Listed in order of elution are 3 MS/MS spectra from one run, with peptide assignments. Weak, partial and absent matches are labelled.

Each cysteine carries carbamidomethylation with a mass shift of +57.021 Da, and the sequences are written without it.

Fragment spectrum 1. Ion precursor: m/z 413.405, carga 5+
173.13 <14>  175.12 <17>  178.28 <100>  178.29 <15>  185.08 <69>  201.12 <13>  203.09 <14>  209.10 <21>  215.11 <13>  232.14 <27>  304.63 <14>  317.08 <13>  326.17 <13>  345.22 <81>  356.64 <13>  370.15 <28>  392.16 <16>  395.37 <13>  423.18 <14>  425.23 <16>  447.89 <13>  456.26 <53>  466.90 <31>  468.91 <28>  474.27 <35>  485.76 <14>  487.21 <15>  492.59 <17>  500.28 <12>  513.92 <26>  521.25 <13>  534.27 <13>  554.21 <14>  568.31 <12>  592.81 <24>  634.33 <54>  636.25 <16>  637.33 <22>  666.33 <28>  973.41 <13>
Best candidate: GSEHPHEAQKPEVYELRG
Estimated confidence: high, 90%
Modifications: none; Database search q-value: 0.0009; Neutral mass: 2061.989 Da
Identified fragments:
173.13 <14>[?]  175.12 <17>[?]  178.28 <100>[?]  178.29 <15>[?]  185.08 <69>[?]  201.12 <13>[?]  203.09 <14>[?]  209.10 <21>[?]  215.11 <13>[y2-NH3]  232.14 <27>[y2]  304.63 <14>[?]  317.08 <13>[?]  326.17 <13>[int. PEV]  345.22 <81>[y3]  356.64 <13>[?]  370.15 <28>[?]  392.16 <16>[?]  395.37 <13>[?]  423.18 <14>[b8++]  425.23 <16>[?]  447.89 <13>[?]  456.26 <53>[y4-H2O]  466.90 <31>[?]  468.91 <28>[?]  474.27 <35>[y4]  485.76 <14>[?]  487.21 <15>[b9++]  492.59 <17>[?]  500.28 <12>[?]  513.92 <26>[?]  521.25 <13>[?]  534.27 <13>[?]  554.21 <14>[?]  568.31 <12>[?]  592.81 <24>[?]  634.33 <54>[?]  636.25 <16>[?]  637.33 <22>[y5]  666.33 <28>[?]  973.41 <13>[b9]

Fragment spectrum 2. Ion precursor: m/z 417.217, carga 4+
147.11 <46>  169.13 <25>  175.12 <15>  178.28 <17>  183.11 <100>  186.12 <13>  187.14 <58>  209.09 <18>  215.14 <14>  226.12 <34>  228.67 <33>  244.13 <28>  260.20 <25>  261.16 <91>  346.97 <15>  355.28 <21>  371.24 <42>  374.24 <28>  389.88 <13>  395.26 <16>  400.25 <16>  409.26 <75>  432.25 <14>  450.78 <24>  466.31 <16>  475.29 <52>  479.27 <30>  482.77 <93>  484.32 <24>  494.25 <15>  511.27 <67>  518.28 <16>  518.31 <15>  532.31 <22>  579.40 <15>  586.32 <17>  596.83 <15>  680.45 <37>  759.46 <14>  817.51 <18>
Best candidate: unknown
Neutral mass: 1664.839 Da

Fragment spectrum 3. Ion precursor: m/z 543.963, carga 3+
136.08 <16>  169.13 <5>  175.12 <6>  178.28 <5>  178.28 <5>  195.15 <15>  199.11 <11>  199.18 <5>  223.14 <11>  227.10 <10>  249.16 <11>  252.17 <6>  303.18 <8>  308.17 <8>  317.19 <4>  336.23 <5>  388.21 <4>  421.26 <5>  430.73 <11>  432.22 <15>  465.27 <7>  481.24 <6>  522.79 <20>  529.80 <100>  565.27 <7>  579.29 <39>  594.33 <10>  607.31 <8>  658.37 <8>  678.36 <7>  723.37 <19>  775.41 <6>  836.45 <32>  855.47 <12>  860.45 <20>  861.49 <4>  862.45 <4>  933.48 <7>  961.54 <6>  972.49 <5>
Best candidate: YLGIHIATPVFDGAR
Estimated confidence: high, 90%
Modifications: none; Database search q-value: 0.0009; Neutral mass: 1628.867 Da
Identified fragments:
136.08 <16>[imm. Y]  169.13 <5>[?]  175.12 <6>[y1]  178.28 <5>[?]  178.28 <5>[?]  195.15 <15>[?]  199.11 <11>[?]  199.18 <5>[?]  223.14 <11>[?]  227.10 <10>[?]  249.16 <11>[a2]  252.17 <6>[?]  303.18 <8>[y3]  308.17 <8>[?]  317.19 <4>[?]  336.23 <5>[?]  388.21 <4>[?]  421.26 <5>[?]  430.73 <11>[?]  432.22 <15>[?]  465.27 <7>[?]  481.24 <6>[?]  522.79 <20>[?]  529.80 <100>[?]  565.27 <7>[y5]  579.29 <39>[?]  594.33 <10>[?]  607.31 <8>[?]  658.37 <8>[?]  678.36 <7>[?]  723.37 <19>[?]  775.41 <6>[?]  836.45 <32>[?]  855.47 <12>[?]  860.45 <20>[?]  861.49 <4>[?]  862.45 <4>[y8]  933.48 <7>[y9]  961.54 <6>[?]  972.49 <5>[?]

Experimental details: Sample details: organism: Bacillus subtilis; material: purified RNA polymerase complex; genotype: RNAP from helD and rpoE (delta) deletion strain; treatment: none (RNAP alone); extract: SEC-enriched crosslinked peptides; fraction: SEC fraction 9. The protease here was trypsin. Instrument = Orbitrap Fusion Lumos.